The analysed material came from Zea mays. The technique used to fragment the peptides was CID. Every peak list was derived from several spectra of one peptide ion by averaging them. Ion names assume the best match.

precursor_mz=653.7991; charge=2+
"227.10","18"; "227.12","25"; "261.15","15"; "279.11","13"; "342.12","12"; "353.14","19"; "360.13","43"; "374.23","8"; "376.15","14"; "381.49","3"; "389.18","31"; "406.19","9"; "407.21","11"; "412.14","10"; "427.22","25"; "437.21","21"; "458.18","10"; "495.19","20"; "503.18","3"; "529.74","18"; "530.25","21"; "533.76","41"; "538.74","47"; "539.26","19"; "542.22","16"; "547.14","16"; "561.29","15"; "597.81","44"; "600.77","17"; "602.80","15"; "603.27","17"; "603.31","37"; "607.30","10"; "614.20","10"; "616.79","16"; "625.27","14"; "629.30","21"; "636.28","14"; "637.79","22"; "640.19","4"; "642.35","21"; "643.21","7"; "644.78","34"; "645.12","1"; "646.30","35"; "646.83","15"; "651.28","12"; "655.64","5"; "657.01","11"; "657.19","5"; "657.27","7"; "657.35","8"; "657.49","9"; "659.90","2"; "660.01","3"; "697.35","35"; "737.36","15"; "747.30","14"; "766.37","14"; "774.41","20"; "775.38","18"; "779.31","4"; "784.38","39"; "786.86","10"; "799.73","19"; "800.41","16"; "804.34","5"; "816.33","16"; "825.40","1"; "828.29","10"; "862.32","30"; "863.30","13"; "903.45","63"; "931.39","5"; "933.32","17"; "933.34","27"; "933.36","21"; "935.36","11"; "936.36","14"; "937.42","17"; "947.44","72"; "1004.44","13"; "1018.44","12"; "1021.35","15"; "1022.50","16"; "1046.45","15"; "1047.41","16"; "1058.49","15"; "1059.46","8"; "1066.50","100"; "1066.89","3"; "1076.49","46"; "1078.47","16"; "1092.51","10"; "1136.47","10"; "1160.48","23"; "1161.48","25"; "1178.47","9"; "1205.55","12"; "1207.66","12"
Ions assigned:
261.15: y2 +NK
374.23: y3 +I
697.35: y6 +HDA
784.38: y7 +S
947.44: y8 +Y
1076.49: y9 +E
538.74: y9(2+)
1205.55: y10 +E
603.27: y10(2+)
360.13: b3 +TEE
747.30: b6 +YSH
862.32: b7 +D
933.36: b8 +A
1046.45: b9 +I
1160.48: b10 +N
766.37: y7-H2O
1058.49: y9-H2O
1059.46: y9-NH3
529.74: y9-H2O(2+)
530.25: y9-NH3(2+)
342.12: b3-H2O
458.18: b8-H2O(2+)
1018.44: a9
644.78: p-H2O(2+)
437.21: int HDAI
503.18: int YSHD
1161.48: b10 M+1
First choice: TEEYSHDAINK
Confidence in the match: confident, 99%
Mods: none | Elemental formula: C55H83N15O22 | Calculated monoisotopic mass: 1305.5837 Da | Explained intensity: 35% | Bonds covered: 10 of 10 | Stretches of unproven order: none